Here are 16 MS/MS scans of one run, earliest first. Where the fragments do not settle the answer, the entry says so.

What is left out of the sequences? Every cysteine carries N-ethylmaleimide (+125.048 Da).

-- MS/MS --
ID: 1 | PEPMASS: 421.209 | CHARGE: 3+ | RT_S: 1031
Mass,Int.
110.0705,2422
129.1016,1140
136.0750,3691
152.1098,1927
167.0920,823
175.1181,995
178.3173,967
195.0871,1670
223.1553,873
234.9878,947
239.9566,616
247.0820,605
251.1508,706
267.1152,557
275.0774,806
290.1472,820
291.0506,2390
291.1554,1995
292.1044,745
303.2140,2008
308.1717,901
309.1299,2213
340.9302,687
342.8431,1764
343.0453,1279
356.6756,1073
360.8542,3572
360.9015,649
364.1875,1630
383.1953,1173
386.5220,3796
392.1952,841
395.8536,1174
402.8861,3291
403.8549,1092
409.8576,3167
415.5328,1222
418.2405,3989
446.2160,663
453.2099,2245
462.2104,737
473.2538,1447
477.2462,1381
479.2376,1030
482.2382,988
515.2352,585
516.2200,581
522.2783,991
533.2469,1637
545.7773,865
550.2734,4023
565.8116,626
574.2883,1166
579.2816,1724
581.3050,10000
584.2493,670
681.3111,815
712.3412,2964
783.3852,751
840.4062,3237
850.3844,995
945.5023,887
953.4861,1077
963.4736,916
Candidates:
1) NGHIGAMYDRK: 99%
Calculated mass: 1260.6033 Da | Share of listed intensity explained: 60% | Bonds covered: 9 of 10
Annotation: 581.31 -> y4; 550.27 -> b6; 418.24 -> y3; 136.08 -> imm Y; 840.41 -> y7; 712.34 -> y5; 110.07 -> imm H; 309.13 -> b3; 303.21 -> y2; 291.16 -> y4^2; 152.11 -> y2^2; 195.09 -> int(GH); 533.25 -> b6-NH3; 364.19 -> y9^3; 477.25 -> y8^2; 415.53 -> precursor-NH3^3; 383.20 -> y10^3; 574.29 -> y10^2; 129.10 -> y1-H2O; 953.49 -> y8; 356.68 -> y5^2; 479.24 -> b5; 522.28 -> a6; 308.17 -> int(GHI); 223.16 -> int(HI-CO); 545.78 -> y9^2; 392.20 -> y6^2; 167.09 -> int(GH-CO); 681.31 -> b7; 783.39 -> y6; 292.10 -> b3-NH3; 462.21 -> b5-NH3; 251.15 -> int(HI)

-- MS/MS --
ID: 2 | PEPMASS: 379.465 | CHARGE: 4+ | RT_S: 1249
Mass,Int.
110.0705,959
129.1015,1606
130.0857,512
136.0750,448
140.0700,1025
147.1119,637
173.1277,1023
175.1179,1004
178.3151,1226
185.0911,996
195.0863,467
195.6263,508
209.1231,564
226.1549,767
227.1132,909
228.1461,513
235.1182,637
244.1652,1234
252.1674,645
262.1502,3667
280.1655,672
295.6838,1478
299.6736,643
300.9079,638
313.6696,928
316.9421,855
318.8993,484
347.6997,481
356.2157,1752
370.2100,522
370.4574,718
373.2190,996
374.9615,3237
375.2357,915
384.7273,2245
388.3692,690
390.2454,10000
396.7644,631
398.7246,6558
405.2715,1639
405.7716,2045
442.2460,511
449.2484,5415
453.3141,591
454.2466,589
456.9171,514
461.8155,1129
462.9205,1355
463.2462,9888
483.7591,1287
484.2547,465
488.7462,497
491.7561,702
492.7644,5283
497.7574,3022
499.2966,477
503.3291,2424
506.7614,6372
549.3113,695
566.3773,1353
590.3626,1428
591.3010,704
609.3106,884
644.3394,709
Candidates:
1) ERRPSLGESLSRK: 99%
Calculated mass: 1513.8325 Da | Share of listed intensity explained: 52% | Bonds covered: 8 of 12
Annotation: 390.25 -> y3; 463.25 -> b8^2; 398.72 -> b7^2; 506.76 -> b9^2; 374.96 -> precursor-H2O^4; 497.76 -> b9-H2O^2; 503.33 -> y4; 129.10 -> y1-H2O; 295.68 -> y5^2; 590.36 -> y5; 185.09 -> int(PS); 373.22 -> y3-NH3; 313.67 -> b5^2; 609.31 -> b5-NH3; 252.17 -> y4^2; 147.11 -> y1; 454.25 -> b8-H2O^2; 370.21 -> b6^2; 456.92 -> b12^3; 130.09 -> y1-NH3; 442.25 -> b3; 195.63 -> y3^2

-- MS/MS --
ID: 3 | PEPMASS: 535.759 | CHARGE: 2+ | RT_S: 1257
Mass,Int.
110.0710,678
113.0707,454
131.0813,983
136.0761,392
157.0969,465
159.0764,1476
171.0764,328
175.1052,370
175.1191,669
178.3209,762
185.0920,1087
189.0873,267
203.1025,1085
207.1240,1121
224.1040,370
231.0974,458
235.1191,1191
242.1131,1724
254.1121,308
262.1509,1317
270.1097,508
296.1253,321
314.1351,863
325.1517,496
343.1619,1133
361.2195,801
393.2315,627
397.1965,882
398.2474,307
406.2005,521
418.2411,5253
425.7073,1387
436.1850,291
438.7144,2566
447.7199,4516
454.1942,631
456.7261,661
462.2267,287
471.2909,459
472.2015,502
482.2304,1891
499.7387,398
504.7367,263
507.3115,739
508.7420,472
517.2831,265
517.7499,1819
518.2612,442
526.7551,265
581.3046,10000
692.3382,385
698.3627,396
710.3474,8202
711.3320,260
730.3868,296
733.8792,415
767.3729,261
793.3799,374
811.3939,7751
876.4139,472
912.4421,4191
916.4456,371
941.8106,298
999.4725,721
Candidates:
1) ASTTEYGVSR: 99%
Calculated mass: 1069.5040 Da | Share of listed intensity explained: 71% | Bonds covered: 9 of 9
Annotation: 581.30 -> y5; 710.35 -> y6; 811.39 -> y7; 418.24 -> y4; 447.72 -> y8-H2O^2; 912.44 -> y8; 242.11 -> b3-H2O; 159.08 -> b2; 262.15 -> y2; 343.16 -> b4-H2O; 185.09 -> int(TT-H2O); 203.10 -> int(TT); 131.08 -> a2; 397.20 -> y7-H2O^2; 361.22 -> y3; 999.47 -> y9; 175.12 -> y1; 456.73 -> y8^2; 406.20 -> y7^2; 472.20 -> b5-H2O; 157.10 -> int(GV); 231.10 -> int(TE); 136.08 -> imm Y; 692.34 -> y6-H2O; 793.38 -> y7-H2O; 171.08 -> int(ST-H2O); 189.09 -> int(ST); 526.76 -> precursor-H2O^2

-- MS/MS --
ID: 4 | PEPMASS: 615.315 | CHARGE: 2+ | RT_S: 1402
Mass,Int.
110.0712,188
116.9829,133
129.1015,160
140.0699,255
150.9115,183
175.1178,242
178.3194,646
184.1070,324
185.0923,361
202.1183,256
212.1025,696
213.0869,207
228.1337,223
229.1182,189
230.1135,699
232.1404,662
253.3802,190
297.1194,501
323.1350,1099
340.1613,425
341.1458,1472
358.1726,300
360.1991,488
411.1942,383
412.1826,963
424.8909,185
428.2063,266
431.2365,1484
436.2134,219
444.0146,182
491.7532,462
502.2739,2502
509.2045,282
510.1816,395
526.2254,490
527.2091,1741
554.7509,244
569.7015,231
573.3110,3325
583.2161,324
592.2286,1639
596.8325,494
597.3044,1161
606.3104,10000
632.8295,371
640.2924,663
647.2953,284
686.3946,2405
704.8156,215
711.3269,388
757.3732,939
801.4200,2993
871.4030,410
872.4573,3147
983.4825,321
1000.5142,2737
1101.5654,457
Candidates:
1) QTQADLAAAQGR: 99%
Calculated mass: 1228.6160 Da | Share of listed intensity explained: 77% | Bonds covered: 11 of 11
Annotation: 606.31 -> precursor-H2O^2; 573.31 -> y6; 872.46 -> y9; 801.42 -> y8; 1000.51 -> y10; 502.27 -> y5; 686.39 -> y7; 527.21 -> b5-NH3; 431.24 -> y4; 341.15 -> b3-NH3; 412.18 -> b4-NH3; 230.11 -> b2; 212.10 -> b2-H2O; 640.29 -> b6-NH3; 232.14 -> y2; 526.23 -> b5-H2O; 360.20 -> y3; 491.75 -> y10-H2O^2; 1101.57 -> y11; 340.16 -> b3-H2O; 711.33 -> b7-NH3; 411.19 -> b4-H2O; 983.48 -> y10-NH3; 358.17 -> b3; 202.12 -> a2; 175.12 -> y1; 213.09 -> b2-NH3; 229.12 -> int(DL)

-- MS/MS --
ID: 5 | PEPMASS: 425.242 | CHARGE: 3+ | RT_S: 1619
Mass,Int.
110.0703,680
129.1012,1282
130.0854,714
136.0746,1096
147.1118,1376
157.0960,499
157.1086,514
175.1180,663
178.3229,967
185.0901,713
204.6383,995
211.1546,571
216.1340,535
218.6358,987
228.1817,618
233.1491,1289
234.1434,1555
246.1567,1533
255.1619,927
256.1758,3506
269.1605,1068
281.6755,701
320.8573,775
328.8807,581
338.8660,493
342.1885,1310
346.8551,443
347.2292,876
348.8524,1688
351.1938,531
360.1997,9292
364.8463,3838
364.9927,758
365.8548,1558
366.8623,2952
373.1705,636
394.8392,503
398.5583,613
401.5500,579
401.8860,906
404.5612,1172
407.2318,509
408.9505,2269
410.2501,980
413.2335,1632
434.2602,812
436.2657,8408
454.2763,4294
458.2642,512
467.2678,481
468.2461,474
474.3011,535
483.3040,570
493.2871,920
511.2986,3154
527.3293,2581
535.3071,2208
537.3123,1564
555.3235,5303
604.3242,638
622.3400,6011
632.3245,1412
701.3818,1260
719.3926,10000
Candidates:
1) RVPTTPSTSLSK: 99%
Calculated mass: 1272.7038 Da | Share of listed intensity explained: 62% | Bonds covered: 9 of 11
Annotation: 719.39 -> y7; 360.20 -> y7^2; 436.27 -> b4-H2O; 622.34 -> y6; 555.32 -> b5; 454.28 -> b4; 256.18 -> b2; 527.33 -> a5; 535.31 -> y5; 537.31 -> b5-H2O; 234.14 -> y2; 147.11 -> y1; 129.10 -> y1-H2O; 701.38 -> y7-H2O; 269.16 -> b5-H2O^2; 218.64 -> b4-H2O^2; 347.23 -> y3; 434.26 -> y4; 130.09 -> y1-NH3; 185.09 -> int(PS); 604.32 -> y6-H2O; 373.17 -> int(PSTS); 228.18 -> a2; 216.13 -> y2-H2O; 351.19 -> y7-H2O^2; 157.10 -> int(PS-CO)

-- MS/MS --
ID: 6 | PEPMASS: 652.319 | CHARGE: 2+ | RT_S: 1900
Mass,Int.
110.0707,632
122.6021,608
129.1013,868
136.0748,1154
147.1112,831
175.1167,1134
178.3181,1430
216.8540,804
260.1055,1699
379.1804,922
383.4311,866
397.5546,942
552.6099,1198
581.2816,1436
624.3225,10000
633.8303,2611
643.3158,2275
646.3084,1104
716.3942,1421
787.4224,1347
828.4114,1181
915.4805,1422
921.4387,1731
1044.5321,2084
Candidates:
1) MQEQAGIDAAAAK: 90%
Calculated mass: 1302.6238 Da | Share of listed intensity explained: 30% | Bonds covered: 5 of 12
Annotation: 643.32 -> precursor-H2O^2; 1044.53 -> y11; 260.11 -> b2; 915.48 -> y10; 716.39 -> y8; 787.42 -> y9; 129.10 -> y1-H2O; 147.11 -> y1

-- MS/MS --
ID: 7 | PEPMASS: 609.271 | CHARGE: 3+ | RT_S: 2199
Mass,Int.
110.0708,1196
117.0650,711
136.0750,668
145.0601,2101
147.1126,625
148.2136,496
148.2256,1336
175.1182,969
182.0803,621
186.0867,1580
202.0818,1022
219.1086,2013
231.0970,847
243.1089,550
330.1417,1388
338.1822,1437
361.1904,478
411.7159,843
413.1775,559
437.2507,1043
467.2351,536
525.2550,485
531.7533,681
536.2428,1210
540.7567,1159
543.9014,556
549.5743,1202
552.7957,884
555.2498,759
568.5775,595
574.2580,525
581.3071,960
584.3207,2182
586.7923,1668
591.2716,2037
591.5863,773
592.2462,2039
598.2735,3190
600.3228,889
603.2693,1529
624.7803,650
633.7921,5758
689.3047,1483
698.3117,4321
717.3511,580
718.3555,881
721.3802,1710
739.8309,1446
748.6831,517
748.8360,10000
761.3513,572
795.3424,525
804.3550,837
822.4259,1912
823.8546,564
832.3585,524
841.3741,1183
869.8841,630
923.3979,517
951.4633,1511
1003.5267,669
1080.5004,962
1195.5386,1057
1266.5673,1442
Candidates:
1) SGGQTEADEETHFVYR: 99%
Calculated mass: 1824.7915 Da | Share of listed intensity explained: 71% | Bonds covered: 15 of 15 | Species: Rhodotorula toruloides
Annotation: 748.84 -> y12^2; 633.79 -> y10^2; 698.31 -> y11^2; 598.27 -> y9^2; 584.32 -> y4; 145.06 -> b2; 822.43 -> y6; 721.38 -> y5; 186.09 -> int(GQ); 603.27 -> precursor-H2O^3; 951.46 -> y7; 689.30 -> y11-H2O^2; 739.83 -> y12-H2O^2; 1266.57 -> y10; 338.18 -> y2; 330.14 -> b4; 110.07 -> imm H; 841.37 -> y14^2; 540.76 -> y8^2; 1195.54 -> y9; 437.25 -> y3; 202.08 -> b3; 175.12 -> y1; 1080.50 -> y8; 231.10 -> int(TE); 411.72 -> y6^2; 804.36 -> y13-NH3^2; 117.07 -> a2; 531.75 -> y8-H2O^2; 136.08 -> imm Y; 624.78 -> y10-H2O^2; 869.88 -> y15^2; 413.18 -> b5-H2O; 243.11 -> int(GGQ); 467.24 -> y7-H2O^2; 832.36 -> y14-H2O^2; 361.19 -> y5^2

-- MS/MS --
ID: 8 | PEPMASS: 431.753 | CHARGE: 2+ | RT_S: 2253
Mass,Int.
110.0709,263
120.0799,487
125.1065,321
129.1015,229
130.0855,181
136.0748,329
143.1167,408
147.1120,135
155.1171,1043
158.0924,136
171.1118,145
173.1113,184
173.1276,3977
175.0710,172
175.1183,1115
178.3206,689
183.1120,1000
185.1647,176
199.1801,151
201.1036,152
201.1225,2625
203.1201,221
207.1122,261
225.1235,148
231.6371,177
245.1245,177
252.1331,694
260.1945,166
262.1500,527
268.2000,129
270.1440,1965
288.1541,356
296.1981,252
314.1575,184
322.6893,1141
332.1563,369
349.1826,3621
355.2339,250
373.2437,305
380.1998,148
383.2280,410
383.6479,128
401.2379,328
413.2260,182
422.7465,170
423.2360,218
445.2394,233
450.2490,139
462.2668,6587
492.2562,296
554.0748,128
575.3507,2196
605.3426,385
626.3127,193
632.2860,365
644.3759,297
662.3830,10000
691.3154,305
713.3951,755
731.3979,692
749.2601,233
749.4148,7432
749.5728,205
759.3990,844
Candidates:
1) LSSLISSR: 99%
Calculated mass: 861.4920 Da | Share of listed intensity explained: 80% | Bonds covered: 7 of 7
Annotation: 662.38 -> y6; 749.41 -> y7; 462.27 -> y4; 173.13 -> a2; 349.18 -> y3; 201.12 -> b2; 575.35 -> y5; 270.14 -> b3-H2O; 322.69 -> y6-H2O^2; 175.12 -> y1; 183.11 -> b2-H2O; 731.40 -> y7-H2O; 262.15 -> y2; 383.23 -> b4-H2O; 332.16 -> y3-NH3; 288.15 -> b3; 401.24 -> b4; 373.24 -> a4; 644.38 -> y6-H2O; 445.24 -> y4-NH3; 423.24 -> precursor-NH3^2; 231.64 -> y4^2; 245.12 -> y2-NH3; 175.07 -> int(SS); 422.75 -> precursor-H2O^2; 158.09 -> y1-NH3

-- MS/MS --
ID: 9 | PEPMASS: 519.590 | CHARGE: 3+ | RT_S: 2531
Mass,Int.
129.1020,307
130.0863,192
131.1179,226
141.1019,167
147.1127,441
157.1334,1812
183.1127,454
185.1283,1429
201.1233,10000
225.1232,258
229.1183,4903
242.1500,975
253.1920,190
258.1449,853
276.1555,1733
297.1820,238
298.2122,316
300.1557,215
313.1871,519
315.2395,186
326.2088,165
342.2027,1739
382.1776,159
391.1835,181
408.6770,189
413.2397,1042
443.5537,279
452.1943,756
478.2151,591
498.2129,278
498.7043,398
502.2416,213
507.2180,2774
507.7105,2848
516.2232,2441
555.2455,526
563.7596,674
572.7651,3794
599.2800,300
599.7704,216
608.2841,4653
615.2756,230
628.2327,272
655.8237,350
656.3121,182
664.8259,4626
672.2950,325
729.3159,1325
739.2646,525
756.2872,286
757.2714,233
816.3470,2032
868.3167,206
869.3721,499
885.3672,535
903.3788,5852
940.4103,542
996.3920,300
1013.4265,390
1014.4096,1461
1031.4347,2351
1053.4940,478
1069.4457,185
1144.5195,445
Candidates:
1) DLLAIQSSGGHSDEK: 99%
Calculated mass: 1555.7478 Da | Share of listed intensity explained: 90% | Bonds covered: 13 of 14 | Species: Rhodotorula toruloides
Annotation: 201.12 -> a2; 903.38 -> y9; 229.12 -> b2; 608.28 -> y12^2; 664.83 -> y13^2; 572.77 -> y11^2; 507.71 -> y10-NH3^2; 507.22 -> y10-H2O^2; 516.22 -> y10^2; 1031.43 -> y10; 816.35 -> y8; 157.13 -> int(LA-CO); 342.20 -> b3; 276.16 -> y2; 1014.41 -> y10-NH3; 185.13 -> int(LA); 729.32 -> y7; 413.24 -> b4; 242.15 -> int(IQ); 258.14 -> y2-H2O; 452.19 -> y9^2; 563.76 -> y11-H2O^2; 478.22 -> y4; 885.37 -> y9-H2O; 313.19 -> int(AIQ); 1144.52 -> y11; 147.11 -> y1; 1013.43 -> y10-H2O; 655.82 -> y13-H2O^2; 672.30 -> y6; 298.21 -> int(LLA); 129.10 -> y1-H2O; 599.28 -> y12-H2O^2; 443.55 -> y13^3; 615.28 -> y5; 599.77 -> y12-NH3^2; 130.09 -> y1-NH3; 408.68 -> y8^2; 656.31 -> y13-NH3^2; 391.18 -> y3

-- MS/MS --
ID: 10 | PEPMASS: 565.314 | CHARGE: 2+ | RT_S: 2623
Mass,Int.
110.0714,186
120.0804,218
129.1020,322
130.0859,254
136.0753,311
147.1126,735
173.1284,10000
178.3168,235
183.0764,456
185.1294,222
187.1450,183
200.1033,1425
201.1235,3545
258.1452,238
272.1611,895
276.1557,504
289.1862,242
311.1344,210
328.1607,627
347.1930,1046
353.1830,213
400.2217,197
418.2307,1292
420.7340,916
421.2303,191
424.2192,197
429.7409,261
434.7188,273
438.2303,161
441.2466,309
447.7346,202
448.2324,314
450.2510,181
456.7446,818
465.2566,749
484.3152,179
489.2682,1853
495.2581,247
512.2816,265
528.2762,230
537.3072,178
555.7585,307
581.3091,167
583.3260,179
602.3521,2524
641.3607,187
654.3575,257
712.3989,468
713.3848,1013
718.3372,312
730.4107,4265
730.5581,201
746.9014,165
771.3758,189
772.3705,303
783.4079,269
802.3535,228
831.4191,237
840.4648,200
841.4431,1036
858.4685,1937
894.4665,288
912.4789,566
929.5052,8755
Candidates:
1) SIAQQLAAAEK: 99%
Calculated mass: 1128.6139 Da | Share of listed intensity explained: 86% | Bonds covered: 9 of 10
Annotation: 173.13 -> a2; 929.51 -> y9; 730.41 -> y7; 201.12 -> b2; 602.35 -> y6; 858.47 -> y8; 489.27 -> y5; 200.10 -> int(AQ); 418.23 -> y4; 347.19 -> y3; 841.44 -> y8-NH3; 713.38 -> y7-NH3; 420.73 -> y8-H2O^2; 272.16 -> b3; 456.74 -> y9-NH3^2; 465.26 -> y9^2; 147.11 -> y1; 328.16 -> int(AQQ); 912.48 -> y9-NH3; 276.16 -> y2; 712.40 -> b7; 129.10 -> y1-H2O; 441.25 -> int(IAQQ); 429.74 -> y8^2; 130.09 -> y1-NH3; 258.15 -> y2-H2O; 528.28 -> b5; 185.13 -> int(IA); 840.46 -> y8-H2O; 400.22 -> b4; 641.36 -> b6

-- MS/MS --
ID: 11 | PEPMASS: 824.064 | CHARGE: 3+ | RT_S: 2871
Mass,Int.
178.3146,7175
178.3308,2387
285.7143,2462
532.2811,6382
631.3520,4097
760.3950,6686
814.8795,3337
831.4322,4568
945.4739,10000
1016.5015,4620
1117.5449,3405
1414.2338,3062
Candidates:
1) LSTDLGIHSDGEQTANAEVVNSGR: 90%
Calculated mass: 2469.1732 Da | Share of listed intensity explained: 62% | Bonds covered: 6 of 23
Annotation: 945.47 -> y9; 760.40 -> y7; 532.28 -> y5; 1016.50 -> y10; 831.43 -> y8; 631.35 -> y6

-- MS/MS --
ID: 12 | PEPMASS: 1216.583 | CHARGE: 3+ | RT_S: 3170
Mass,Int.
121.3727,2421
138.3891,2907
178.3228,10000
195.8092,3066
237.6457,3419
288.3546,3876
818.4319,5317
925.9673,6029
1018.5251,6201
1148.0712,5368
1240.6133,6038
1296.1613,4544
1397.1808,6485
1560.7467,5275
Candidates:
1) VGGAQDGAAQGQQGQGTTGGAGASGQEQAQVDHLELIR: 60%
Annotation: 1397.18 -> y28^2; 1018.53 -> y20^2; 1240.61 -> y25^2; 925.97 -> y17^2; 1148.07 -> y23^2; 818.43 -> y14^2; 1560.75 -> y32^2

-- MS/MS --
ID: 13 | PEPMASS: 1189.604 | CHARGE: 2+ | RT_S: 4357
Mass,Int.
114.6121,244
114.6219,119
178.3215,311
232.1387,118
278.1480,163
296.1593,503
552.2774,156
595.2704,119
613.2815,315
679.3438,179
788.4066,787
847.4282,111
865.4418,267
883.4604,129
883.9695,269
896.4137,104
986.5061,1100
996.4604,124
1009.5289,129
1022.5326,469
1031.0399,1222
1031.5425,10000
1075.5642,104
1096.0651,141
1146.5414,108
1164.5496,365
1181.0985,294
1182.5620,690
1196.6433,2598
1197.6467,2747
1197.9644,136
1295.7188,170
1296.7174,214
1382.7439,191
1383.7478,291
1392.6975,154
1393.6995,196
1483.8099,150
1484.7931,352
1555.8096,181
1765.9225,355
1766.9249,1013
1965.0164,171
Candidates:
1) TSEPPTPNATSVPLPTPGGTLMGR: 90%
Calculated mass: 2377.1948 Da | Share of listed intensity explained: 49% | Bonds covered: 8 of 23
Annotation: 1197.65 -> y12 iso1; 1196.64 -> y12; 1031.04 -> y21^2; 986.51 -> y10; 788.41 -> y8; 1182.56 -> b12; 296.16 -> int(PPT); 1022.53 -> y21-NH3^2; 1164.55 -> b12-H2O; 1765.92 -> y18; 613.28 -> b6; 1181.10 -> precursor-NH3^2; 1383.75 -> y14 iso1; 883.97 -> y18^2 iso1; 1296.72 -> y13 iso1; 1393.70 -> b14 iso1; 1382.74 -> y14; 1295.72 -> y13; 278.15 -> int(PPT-H2O); 1392.70 -> b14; 883.46 -> y18^2; 996.46 -> b10; 595.27 -> b6-H2O; 232.14 -> y2

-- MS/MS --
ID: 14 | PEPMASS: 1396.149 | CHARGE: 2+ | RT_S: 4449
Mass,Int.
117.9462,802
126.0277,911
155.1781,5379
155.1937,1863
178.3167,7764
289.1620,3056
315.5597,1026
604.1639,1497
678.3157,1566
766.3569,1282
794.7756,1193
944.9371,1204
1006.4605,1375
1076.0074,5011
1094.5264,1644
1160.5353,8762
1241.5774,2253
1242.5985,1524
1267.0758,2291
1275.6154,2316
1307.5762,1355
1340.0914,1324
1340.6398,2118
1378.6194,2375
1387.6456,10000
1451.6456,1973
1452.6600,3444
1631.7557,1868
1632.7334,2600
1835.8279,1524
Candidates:
1) IEQVGDSLDHFVGSFPGPSGSPYEGGR: 90%
Calculated mass: 2790.2885 Da | Share of listed intensity explained: 48% | Bonds covered: 8 of 26
Annotation: 1387.65 -> precursor-NH3^2; 1160.54 -> y12; 1452.66 -> y15 iso1; 289.16 -> y3; 1241.58 -> b11; 1340.64 -> b12; 1451.65 -> y15; 1631.76 -> b15; 1094.53 -> b10; 678.32 -> y6; 1006.46 -> y10; 1307.58 -> y13

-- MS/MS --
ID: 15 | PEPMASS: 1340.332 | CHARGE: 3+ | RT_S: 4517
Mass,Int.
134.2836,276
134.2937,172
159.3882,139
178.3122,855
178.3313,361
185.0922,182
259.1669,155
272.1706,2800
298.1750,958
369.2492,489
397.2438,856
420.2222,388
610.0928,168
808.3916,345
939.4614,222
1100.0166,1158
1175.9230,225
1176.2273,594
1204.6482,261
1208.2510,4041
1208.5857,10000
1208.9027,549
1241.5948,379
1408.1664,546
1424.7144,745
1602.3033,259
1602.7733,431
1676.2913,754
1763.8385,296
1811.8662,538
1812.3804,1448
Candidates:
1) SPIVPPPGAPYGAPPPPLDPYGRPPMDAGAPPPSSAYDPR: 60%
Annotation: 272.17 -> y2; 1812.38 -> y36^2 iso1; 1100.02 -> y21^2; 298.18 -> b3; 397.24 -> b4; 1408.17 -> y27^2; 1811.87 -> y36^2; 369.25 -> a4; 420.22 -> int(PPPGA); 185.09 -> b2

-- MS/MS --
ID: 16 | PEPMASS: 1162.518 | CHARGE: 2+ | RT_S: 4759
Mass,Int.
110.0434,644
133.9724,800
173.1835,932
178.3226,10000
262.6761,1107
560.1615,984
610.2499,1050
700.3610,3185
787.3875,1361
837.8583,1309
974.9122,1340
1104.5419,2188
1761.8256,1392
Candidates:
1) AMDMEVCTTLGM[+15.9949]LSPEQAQK: 55%
Annotation: 700.36 -> y6; 1104.54 -> y10; 787.39 -> y7

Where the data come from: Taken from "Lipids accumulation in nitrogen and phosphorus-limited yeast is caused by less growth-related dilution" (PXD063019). Species in the dataset: Yarrowia lipolytica and Rhodotorula toruloides. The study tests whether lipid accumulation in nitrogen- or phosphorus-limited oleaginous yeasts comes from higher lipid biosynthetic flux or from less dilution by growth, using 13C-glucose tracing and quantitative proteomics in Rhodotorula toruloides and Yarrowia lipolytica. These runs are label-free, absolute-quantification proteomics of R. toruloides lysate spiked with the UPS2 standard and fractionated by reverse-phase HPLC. The sample: strain: IFO0880; material: cells; method: label-free data-dependent acquisition, Orbitrap Fusion Lumos. The proteins were cleaved with trypsin. MS2 fragmentation method: HCD.